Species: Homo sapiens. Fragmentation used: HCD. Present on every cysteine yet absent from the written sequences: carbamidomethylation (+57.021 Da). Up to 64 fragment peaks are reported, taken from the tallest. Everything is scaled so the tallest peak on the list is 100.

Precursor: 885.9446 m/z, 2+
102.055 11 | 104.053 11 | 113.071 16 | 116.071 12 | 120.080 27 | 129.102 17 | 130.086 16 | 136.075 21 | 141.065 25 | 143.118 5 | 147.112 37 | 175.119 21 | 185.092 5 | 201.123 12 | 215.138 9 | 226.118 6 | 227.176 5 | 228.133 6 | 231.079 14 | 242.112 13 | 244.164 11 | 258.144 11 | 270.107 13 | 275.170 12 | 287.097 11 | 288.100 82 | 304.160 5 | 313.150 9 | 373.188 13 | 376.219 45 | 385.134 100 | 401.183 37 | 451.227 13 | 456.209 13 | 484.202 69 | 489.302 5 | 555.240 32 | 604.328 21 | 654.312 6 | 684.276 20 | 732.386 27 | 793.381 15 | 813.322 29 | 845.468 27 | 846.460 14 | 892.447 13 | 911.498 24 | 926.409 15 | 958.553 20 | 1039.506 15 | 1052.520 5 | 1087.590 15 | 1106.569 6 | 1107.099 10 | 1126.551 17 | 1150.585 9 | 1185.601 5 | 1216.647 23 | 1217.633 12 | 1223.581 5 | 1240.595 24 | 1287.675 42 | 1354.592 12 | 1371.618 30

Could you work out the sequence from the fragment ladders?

In neutral form, the 2+ precursor at m/z 885.9446 has a mass of 1769.875 Da.

y series from the C-terminal end, starting value H2O + H+ (19.018):
y1 147.112: +128.094 = K
y2 275.170: +128.058 = Q
y3 376.219: +101.049 = T
y4 489.302: +113.083 = L/I
y5 604.328: +115.026 = D
y6 732.386: +128.058 = Q
y7 845.468: +113.082 = L/I
y8 958.553: +113.085 = L/I
y9 1087.590: +129.037 = E
y10 1216.647: +129.057 = E
y11 1287.675: +71.028 = A
From: last y ion; to: whole peptide (MH+); difference: 483.21 = an unread stretch

For the b series, read from the N-terminus and start from a proton (1.007):
b1 141.065: +140.058 = P with the terminal +43.01
b2 270.107: +129.042 = E
b3 385.134: +115.027 = D
b4 484.202: +99.068 = V
b5 555.240: +71.038 = A
b6 684.276: +129.036 = E
b7 813.322: +129.046 = E
b8 926.409: +113.087 = L/I

Matched peptide: [+43.0058]-PEDVAEELIQDITQK. Calculated mass: 1769.868 Da. The masses do not tell L from I, so that choice is not read from the ladders.

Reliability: 99%
Fragment annotation:
102.06  immonium E
113.07  a1
129.10  y1-H2O
130.09  y1-NH3
141.07  b1
147.11  y1
215.14  int. IT
227.18  int. LI
242.11  a2
258.14  y2-NH3
270.11  b2
275.17  y2
376.22  y3
385.13  b3
456.21  a4
484.20  b4
489.30  y4
555.24  b5
604.33  y5
684.28  b6
732.39  y6
813.32  b7
845.47  y7
926.41  b8
958.55  y8
1087.59  y9
1216.65  y10
1287.68  y11